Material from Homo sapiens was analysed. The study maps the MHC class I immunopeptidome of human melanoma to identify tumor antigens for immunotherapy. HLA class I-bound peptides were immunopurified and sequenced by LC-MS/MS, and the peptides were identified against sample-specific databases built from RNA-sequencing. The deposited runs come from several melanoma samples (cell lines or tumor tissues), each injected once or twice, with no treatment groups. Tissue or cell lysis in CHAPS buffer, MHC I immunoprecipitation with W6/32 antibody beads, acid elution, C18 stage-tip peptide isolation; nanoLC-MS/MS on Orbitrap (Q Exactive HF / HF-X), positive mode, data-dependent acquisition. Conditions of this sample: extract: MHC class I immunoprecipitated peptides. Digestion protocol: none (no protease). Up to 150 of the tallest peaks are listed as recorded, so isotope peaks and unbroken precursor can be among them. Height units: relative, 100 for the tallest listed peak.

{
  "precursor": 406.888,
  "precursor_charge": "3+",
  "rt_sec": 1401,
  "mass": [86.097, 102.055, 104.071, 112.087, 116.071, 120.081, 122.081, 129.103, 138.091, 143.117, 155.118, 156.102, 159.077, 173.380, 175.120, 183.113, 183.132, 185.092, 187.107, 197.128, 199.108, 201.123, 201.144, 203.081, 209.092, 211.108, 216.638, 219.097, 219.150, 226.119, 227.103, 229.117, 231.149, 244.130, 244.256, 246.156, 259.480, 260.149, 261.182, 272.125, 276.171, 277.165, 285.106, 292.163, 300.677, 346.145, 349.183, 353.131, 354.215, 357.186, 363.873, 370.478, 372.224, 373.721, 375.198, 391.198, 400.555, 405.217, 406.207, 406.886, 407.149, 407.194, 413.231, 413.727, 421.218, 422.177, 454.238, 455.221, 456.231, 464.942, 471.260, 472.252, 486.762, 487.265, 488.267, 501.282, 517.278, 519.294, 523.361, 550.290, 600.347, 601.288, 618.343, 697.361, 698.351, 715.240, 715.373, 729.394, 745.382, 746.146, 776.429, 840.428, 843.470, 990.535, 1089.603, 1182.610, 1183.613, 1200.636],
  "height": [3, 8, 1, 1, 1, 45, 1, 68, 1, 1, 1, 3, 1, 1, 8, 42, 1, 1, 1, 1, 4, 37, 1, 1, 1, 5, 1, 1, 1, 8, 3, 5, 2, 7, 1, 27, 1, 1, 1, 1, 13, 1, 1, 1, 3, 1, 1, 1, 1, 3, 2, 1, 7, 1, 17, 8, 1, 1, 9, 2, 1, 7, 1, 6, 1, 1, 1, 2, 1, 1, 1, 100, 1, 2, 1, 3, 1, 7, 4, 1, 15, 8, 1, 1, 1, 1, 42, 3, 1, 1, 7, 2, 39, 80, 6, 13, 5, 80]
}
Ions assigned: [(175.120, "y_1 +R"), (246.156, "y_2 +A"), (375.198, "y_3 +E"), (472.252, "y_4 +P"), (600.347, "y_5 +K"), (300.677, "y_5^2"), (715.373, "y_6 +D"), (843.470, "y_7 +K"), (990.535, "y_8 +F"), (1089.603, "y_9 +V"), (363.873, "y_9^3"), (229.117, "b_2 +EV"), (357.186, "y_3-18"), (454.238, "y_4-18"), (455.221, "y_4-17"), (292.163, "y_5-17^2"), (697.361, "y_6-18"), (698.351, "y_6-17"), (349.183, "y_6-18^2"), (413.231, "y_7-18^2"), (486.762, "y_8-18^2"), (211.108, "b_2-18"), (244.130, "b_4-17^2"), (729.394, "b_6-18"), (413.727, "b_7-18^2"), (102.055, "a_1"), (201.123, "a_2"), (406.886, "precursor^3"), (199.108, "internal-PE-28"), (209.092, "internal-PE-18"), (227.103, "internal-PE"), (276.171, "internal-FK"), (372.224, "internal-KDK"), (391.198, "internal-FKD"), (519.294, "internal-FKDK"), (112.087, "immonium R-17"), (120.081, "immonium F")]
Best candidate: EVFKDKPEAR - 99%
Molecular formula: C54H87N15O17 | Theoretical neutral mass: 1217.6404 Da | Matched intensity: 63% | Bond coverage: 9 of 9 | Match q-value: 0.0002 | Species: Homo sapiens